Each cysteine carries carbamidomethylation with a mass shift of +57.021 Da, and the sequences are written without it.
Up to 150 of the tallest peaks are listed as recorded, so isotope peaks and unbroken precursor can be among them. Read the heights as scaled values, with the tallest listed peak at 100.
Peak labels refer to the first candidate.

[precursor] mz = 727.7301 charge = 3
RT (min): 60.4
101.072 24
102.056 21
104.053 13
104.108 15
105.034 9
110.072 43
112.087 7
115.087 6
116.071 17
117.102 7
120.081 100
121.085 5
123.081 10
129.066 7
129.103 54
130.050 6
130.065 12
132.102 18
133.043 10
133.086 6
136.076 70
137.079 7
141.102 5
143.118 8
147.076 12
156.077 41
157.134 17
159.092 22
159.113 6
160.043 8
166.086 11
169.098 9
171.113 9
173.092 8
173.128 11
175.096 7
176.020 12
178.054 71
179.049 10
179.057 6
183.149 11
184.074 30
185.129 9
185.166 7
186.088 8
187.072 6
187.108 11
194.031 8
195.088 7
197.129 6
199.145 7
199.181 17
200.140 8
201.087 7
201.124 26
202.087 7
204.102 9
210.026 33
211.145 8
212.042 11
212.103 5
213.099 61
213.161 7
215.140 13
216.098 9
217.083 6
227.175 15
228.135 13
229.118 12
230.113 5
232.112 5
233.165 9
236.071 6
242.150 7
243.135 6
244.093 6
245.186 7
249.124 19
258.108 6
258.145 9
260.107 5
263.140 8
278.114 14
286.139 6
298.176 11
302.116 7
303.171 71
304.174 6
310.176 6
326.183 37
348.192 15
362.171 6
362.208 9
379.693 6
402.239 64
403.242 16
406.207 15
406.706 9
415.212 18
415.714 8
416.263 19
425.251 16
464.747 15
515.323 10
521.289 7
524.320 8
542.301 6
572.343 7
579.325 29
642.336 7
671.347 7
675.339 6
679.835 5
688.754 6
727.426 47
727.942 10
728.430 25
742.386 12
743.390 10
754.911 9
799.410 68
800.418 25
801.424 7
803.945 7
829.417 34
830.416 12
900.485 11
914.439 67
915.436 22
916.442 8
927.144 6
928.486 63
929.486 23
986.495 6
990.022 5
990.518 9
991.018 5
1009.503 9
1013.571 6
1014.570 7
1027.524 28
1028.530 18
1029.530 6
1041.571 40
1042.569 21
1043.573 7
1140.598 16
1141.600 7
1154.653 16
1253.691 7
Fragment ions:
ion	m/z
Imm-E	102.056
Imm-R-NH3	112.087
y1	132.102
Imm-Y	136.076
Imm-Y iso1	137.079
y2-H2O	185.129
int(SAV)	258.145
b5-NH3 2+	263.140
int(LDG)	286.139
b7 2+	379.693
b8-H2O 2+	406.207
b8-H2O 2+ iso1	406.706
b8 2+	415.212
b8 2+ iso1	415.714
y4	416.263
b9 2+	464.747
b10 2+	521.289
b5	542.301
y5	579.325
b6	671.347
y6	742.386
y6 iso1	743.390
y7	799.410
y7 iso1	800.418
a8	801.424
b8	829.417
b8 iso1	830.416
a9	900.485
y8	914.439
y8 iso1	915.436
y8 iso2	916.442
b9	928.486
b9 iso1	929.486
b18 2+	990.022
b18 2+ iso1	990.518
b18 2+ iso2	991.018
y9-H2O	1009.503
a10	1013.571
a10 iso1	1014.570
y9	1027.524
y9 iso1	1028.530
y9 iso2	1029.530
b10	1041.571
b10 iso1	1042.569
b10 iso2	1043.573
y10	1140.598
y10 iso1	1141.600
b11	1154.653
y11	1253.691
Best match: SRNLAESAVLLLDGYYGRAI (0.99)
Molecular formula: C97H157N27O30
Calculated monoisotopic mass: 2180.1590 Da
Precursor error: +4.4 ppm
Intensity explained: 36%
Backbone bonds with an ion: 14 of 19
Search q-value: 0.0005
Neutral mass: 2180.168 Da
Order not fixed by the main ion series: S1-A5, G17-R18

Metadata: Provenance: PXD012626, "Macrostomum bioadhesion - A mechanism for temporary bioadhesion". The sample comes from Macrostomum lignano. Conditions of this sample: strain: DV1; material: tail tissue; extract: deglycosylated. Proteolysis was carried out with Lys-N. MS2 spectra: HCD, acquired on Q Exactive.